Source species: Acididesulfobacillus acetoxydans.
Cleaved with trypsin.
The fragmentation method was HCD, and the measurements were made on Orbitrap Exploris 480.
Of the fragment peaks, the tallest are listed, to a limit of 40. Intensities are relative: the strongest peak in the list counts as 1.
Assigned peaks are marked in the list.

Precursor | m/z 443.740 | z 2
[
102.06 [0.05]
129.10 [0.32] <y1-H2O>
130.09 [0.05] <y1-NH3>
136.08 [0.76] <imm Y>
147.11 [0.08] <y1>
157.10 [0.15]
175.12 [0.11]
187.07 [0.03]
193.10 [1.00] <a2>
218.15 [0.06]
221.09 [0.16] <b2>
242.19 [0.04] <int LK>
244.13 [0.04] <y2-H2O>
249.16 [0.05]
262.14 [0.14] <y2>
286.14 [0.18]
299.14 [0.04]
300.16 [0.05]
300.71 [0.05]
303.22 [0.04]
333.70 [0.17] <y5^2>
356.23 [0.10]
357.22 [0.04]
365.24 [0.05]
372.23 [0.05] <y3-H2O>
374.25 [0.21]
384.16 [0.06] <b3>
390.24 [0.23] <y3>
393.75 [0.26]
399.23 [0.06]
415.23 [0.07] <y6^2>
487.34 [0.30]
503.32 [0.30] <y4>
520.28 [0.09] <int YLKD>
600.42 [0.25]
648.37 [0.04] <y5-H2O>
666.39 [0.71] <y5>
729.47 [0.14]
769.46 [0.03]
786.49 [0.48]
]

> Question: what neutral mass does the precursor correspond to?
The value is 885.465 Da, the product of (m/z − 1.00728) and 2.

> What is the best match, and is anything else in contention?
GYYLKDK 99%
Likely interfering peptide: VGELIAKR [z=2] - 157.10 = b2, 175.12 = y1, 286.14 = b3, 303.22 = y2, 374.25 = y3, 399.23 = b4, 487.34 = y4, 600.42 = y5, 729.47 = y6, 786.49 = y7